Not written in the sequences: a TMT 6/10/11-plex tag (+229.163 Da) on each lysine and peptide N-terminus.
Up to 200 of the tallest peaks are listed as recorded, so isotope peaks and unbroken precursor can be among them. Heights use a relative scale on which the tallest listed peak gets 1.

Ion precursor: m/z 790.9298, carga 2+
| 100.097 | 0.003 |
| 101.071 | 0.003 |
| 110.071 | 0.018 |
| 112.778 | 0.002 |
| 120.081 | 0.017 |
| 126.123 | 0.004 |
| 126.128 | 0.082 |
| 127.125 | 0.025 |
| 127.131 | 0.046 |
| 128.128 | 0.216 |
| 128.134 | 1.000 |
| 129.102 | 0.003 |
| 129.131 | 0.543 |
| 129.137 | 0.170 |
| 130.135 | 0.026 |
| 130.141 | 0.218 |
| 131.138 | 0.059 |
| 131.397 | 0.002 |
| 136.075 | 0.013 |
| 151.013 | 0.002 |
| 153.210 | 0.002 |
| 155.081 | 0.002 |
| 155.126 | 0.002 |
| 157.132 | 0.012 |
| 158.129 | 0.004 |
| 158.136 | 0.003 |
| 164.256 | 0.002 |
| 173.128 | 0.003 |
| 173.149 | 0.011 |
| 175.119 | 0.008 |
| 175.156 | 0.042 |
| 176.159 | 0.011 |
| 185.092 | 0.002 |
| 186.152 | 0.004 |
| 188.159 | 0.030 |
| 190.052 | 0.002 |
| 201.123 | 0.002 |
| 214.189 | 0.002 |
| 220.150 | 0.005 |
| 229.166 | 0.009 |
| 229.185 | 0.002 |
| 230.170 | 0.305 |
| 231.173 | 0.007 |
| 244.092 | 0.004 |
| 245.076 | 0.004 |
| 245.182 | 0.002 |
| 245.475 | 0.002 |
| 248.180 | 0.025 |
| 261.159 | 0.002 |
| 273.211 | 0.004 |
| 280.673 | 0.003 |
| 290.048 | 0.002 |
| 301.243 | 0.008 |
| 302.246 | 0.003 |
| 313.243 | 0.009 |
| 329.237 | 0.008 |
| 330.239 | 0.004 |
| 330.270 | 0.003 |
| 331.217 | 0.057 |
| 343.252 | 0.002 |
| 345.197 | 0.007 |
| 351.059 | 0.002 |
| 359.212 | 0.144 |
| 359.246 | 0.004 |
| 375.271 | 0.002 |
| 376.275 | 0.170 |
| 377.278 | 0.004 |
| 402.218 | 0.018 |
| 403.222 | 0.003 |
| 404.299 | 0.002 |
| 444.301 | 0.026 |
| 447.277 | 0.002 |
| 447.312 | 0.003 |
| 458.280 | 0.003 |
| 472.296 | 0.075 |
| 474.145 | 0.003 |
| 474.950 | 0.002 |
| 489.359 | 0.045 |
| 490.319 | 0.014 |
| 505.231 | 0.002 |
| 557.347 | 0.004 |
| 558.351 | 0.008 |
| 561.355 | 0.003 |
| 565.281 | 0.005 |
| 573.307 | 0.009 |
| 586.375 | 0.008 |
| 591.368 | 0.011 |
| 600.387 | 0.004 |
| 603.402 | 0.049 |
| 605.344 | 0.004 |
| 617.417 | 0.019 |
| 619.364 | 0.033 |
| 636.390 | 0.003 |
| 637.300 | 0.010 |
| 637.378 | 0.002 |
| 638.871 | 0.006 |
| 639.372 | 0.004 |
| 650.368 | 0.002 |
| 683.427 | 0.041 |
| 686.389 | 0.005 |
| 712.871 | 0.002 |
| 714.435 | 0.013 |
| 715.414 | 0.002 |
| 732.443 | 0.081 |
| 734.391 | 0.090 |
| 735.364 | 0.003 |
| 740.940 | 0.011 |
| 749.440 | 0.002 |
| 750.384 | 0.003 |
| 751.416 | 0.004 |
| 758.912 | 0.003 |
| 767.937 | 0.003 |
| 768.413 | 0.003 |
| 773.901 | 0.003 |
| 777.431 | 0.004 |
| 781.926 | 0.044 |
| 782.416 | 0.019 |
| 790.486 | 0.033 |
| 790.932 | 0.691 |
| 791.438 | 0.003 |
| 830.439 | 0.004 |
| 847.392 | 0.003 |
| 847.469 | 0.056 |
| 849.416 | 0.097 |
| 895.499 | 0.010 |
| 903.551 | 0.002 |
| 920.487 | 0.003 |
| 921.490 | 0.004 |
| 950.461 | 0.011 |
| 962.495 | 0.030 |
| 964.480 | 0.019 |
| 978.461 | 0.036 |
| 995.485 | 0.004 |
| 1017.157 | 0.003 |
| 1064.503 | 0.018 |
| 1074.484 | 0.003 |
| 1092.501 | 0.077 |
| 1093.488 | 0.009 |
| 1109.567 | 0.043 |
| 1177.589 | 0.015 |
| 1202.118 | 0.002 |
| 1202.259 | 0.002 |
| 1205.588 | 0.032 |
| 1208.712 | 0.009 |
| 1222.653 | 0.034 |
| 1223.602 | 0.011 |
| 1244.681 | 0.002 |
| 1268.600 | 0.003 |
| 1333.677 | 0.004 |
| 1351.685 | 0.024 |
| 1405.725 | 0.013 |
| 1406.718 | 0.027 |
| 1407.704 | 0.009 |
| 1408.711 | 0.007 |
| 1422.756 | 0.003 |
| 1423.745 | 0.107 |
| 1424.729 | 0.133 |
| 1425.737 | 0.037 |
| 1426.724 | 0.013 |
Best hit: ELFDDENIK
Assignment confidence: confident, 99%
Modifications: only the fixed ones | Elemental formula: C65[13C]8H115N13[15N]2O23 | Mass error: -3.1 ppm | Cleavages seen: 8 of 8 | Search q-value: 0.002 | Protein: Eukaryotic translation initiation factor subunit eIF2A, putative (PF3D7_1019000, Q8IJL2) | Protein positions: 82-90 | Precursor neutral mass: 1579.845 Da | Residues whose order the peaks leave open: none
Peaks accounted for: F immonium at 120.081, tag reporter at 126.123, tag reporter at 126.128, tag reporter at 127.125, tag reporter at 127.131, tag reporter at 128.128, tag reporter at 128.134, tag reporter at 129.131, tag reporter at 129.137, tag reporter at 130.135, tag reporter at 130.141, tag reporter at 131.138, intact tag at 230.170, intact tag isotope at 231.173, int. EN at 244.092, int. DE at 245.076, int. LF at 261.159, a1 at 331.217, b1 at 359.212, y1-17 at 359.246, y1 at 376.275, y1 isotope at 377.278, a2 at 444.301, b2 at 472.296, int. DDEN at 474.145, y2 at 489.359, y3-17 at 586.375, a3 at 591.368, y3 at 603.402, b3 at 619.364, y4-18 at 714.435, y4-17 at 715.414, y4 at 732.443, b4 at 734.391, p-18(2+) at 781.926, p-17(2+) at 782.416, p(2+) at 790.932, p(2+) isotope at 791.438, y5-17 at 830.439, y5 at 847.469, b5 at 849.416, a6 at 950.461, y6 at 962.495, b6 at 978.461, a7 at 1064.503, b7-18 at 1074.484, b7 at 1092.501, y7 at 1109.567, a8 at 1177.589, b8 at 1205.588, y8 at 1222.653

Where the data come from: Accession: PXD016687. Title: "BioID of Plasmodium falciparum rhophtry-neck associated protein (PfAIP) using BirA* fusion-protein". Derived from Plasmodium falciparum. The study characterises the rhoptry protein ARO and its interacting protein AIP in Plasmodium falciparum and their role in red blood cell invasion. Proximity biotinylation (DiQ-BioID) was used: parasites expressing PfAIP-2xFKBP-GFP and a mCherry-FRB-BirA* ligase were split into rapalog-treated and untreated cultures, biotinylated proteins were enriched and compared by TMT labelling. Sample conditions: material: schizont-infected erythrocytes; genotype: PfAIP-2xFKBP-GFP with mCherry-FRB-BirA* ligase; extract: streptavidin enrichment of biotinylated proteins; method: TMT labelling, nanoLC-MS/MS Q Exactive Plus, positive DDA; mixed samples: rapalog-treated and untreated. The protease here was trypsin.